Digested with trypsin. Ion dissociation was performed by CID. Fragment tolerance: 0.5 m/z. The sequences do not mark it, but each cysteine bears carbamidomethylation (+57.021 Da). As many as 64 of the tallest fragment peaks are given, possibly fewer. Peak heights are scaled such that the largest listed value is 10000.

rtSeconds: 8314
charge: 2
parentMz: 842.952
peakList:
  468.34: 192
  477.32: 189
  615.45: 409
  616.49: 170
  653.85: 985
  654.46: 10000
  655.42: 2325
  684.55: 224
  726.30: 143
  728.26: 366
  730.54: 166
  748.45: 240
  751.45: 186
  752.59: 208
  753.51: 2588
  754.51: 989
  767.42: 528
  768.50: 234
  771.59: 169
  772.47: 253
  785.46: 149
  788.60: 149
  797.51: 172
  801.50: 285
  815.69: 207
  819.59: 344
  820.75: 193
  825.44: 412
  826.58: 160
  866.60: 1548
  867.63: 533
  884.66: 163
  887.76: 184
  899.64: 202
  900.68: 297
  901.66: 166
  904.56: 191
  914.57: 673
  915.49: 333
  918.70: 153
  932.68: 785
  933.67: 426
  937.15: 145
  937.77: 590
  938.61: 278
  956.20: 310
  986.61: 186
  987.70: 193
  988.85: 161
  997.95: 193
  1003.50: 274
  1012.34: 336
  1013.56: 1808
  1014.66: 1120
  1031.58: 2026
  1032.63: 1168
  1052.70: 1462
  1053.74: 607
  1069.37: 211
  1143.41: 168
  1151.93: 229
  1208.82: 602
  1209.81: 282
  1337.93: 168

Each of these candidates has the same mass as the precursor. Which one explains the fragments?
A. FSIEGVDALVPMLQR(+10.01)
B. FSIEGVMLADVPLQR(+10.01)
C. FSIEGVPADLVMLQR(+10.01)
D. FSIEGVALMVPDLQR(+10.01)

FSIEGVDALVPMLQR(+10.01), option A. Matches (b and y ions) = 14 for A, 6 for B, 9 for C and 6 for D.

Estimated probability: 99%
Marked peaks: 654.46 is y5, 753.51 is y6, 655.42 is y5 isotope, 1031.58 is b10, 1013.56 is b10-H2O, 866.60 is y7, 1052.70 is y9, 1032.63 is b10 isotope, 1014.66 is b10-H2O isotope, 754.51 is y6 isotope, 932.68 is b9, 914.57 is b9-H2O, 1053.74 is y9 isotope, 1208.82 is y11, 937.77 is y8, 867.63 is y7 isotope, 933.67 is b9 isotope, 615.45 is b6-H2O, 819.59 is b8, 915.49 is b9-H2O isotope, 801.50 is b8-H2O, 1209.81 is y11 isotope, 938.61 is y8 isotope, 748.45 is b7, 820.75 is b8 isotope, 616.49 is b6-H2O isotope